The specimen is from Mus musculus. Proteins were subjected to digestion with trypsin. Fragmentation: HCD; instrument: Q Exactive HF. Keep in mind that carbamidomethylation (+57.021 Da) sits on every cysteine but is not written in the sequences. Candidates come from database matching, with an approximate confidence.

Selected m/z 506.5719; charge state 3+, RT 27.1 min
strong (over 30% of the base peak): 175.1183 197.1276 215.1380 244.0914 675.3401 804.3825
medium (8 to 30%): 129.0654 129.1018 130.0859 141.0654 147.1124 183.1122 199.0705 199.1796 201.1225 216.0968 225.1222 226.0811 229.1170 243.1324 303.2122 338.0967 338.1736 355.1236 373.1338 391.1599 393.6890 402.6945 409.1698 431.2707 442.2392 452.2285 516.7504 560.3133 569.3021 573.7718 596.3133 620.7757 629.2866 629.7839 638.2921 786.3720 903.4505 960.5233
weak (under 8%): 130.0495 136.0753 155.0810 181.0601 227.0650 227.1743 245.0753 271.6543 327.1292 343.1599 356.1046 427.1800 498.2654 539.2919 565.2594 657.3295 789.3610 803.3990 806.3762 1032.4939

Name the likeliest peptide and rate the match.
1. ELENEVEN[+0.9840]EQKR	0.99

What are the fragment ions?
y(1)	175.1183
EV-CO internal	201.1225
a(2)	215.1380
EN-CO internal	216.0968
b(2)-H2O	225.1222
EN-H2O internal	226.0811
EN[+0.9840]-H2O internal	227.0650
EV internal	229.1170
b(2)	243.1324
EN internal	244.0914
EN[+0.9840] internal	245.0753
y(4)-H2O^2	271.6543
y(2)	303.2122
y(5)^2	338.1736
NEV internal	343.1599
ENE-H2O internal	355.1236
ENE internal	373.1338
y(6)-H2O^2	393.6890
y(6)^2	402.6945
y(3)	431.2707
y(7)^2	452.2285
y(8)^2	516.7504
y(4)	560.3133
y(9)-NH3^2	565.2594
y(9)^2	573.7718
y(10)-H2O^2	629.2866
y(10)-NH3^2	629.7839
y(10)^2	638.2921
y(5)-H2O	657.3295
y(5)	675.3401
y(6)-H2O	786.3720
y(6)	804.3825
y(7)	903.4505
y(8)	1032.4939

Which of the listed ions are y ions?
y1, y2, y3, y4, y5, y6, y7, y8, y9 and y10.

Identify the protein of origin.
Myosin-4 (Myh4, Q5SX39), residues 1825 to 1836; it is shared, with other genes numbering 1.

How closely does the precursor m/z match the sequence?
The calculated m/z equals 506.5741; accordingly, the error equals -4.4 ppm.